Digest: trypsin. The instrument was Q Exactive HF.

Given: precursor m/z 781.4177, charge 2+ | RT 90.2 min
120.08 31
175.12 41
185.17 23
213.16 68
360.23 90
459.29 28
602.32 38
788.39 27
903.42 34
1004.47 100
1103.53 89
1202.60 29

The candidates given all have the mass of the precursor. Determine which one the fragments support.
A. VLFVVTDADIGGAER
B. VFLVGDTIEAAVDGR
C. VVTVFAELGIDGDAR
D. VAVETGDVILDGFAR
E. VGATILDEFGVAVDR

VLFVVTDADIGGAER, listed as A.

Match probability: 99%
Assigned peaks:
120.08: F immonium
175.12: y(1)
185.17: a(2)
213.16: b(2)
360.23: b(3)
459.29: b(4)
602.32: y(6)
788.39: y(8)
903.42: y(9)
1004.47: y(10)
1103.53: y(11)
1202.60: y(12)